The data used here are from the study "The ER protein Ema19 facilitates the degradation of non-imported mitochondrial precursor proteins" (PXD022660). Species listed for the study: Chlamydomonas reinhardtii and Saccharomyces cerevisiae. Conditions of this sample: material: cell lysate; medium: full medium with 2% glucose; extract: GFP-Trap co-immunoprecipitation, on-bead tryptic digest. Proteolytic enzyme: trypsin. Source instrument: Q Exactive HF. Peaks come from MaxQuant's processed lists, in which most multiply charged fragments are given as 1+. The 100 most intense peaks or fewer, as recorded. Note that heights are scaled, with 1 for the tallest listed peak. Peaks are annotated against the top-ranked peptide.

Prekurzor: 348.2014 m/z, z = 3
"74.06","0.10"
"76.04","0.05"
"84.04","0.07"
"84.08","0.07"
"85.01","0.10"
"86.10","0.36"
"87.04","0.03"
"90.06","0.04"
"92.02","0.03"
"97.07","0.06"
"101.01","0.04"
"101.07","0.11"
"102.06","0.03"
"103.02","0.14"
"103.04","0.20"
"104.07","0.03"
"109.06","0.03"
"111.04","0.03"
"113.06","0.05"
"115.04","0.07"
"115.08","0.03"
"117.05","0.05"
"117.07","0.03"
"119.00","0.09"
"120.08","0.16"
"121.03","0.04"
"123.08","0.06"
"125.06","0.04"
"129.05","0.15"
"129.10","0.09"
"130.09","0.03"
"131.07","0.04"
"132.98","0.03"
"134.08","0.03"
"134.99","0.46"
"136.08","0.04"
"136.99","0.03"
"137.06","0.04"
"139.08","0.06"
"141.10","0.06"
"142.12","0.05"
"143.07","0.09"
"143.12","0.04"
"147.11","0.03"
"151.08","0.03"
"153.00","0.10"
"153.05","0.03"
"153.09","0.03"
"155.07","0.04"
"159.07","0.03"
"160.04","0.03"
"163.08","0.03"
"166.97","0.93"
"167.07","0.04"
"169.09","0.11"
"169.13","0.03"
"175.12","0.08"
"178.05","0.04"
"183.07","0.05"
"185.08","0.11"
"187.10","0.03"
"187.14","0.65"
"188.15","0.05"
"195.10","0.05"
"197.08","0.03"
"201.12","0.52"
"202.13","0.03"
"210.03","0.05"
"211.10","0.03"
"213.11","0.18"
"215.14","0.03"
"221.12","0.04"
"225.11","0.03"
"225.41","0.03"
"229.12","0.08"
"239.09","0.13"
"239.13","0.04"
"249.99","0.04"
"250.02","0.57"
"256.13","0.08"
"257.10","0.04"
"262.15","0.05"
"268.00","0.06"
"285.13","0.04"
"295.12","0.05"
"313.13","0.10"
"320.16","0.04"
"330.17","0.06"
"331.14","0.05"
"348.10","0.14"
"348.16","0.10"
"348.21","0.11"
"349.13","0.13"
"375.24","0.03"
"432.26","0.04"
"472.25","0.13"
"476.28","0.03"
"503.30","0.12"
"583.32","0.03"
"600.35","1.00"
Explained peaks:
74.06,y(1)++
84.04,imm. E-H2O
84.08,imm. K-NH3
86.10,imm. L/I
102.06,imm. E
129.10,y(1)-H2O
130.09,y(1)-NH3
147.11,y(1)
187.14,a(2)
188.15,a(2) isotope
215.14,b(2)
330.17,b(3)
432.26,y(3)
503.30,y(4)
583.32,y(5)-NH3
600.35,y(5)
Peptide candidates:
1) TIDIPAERK 98%
Modified residues: none | Formula: C45H79N13O15 | Mass error: +0.5 ppm | Intensity explained: 27% | Protein: Protein SCP160 (SCP160, P06105) | Species: Saccharomyces cerevisiae | Measured neutral mass: 1041.582 Da | Stretches of unproven order: T1-I2, E7-R8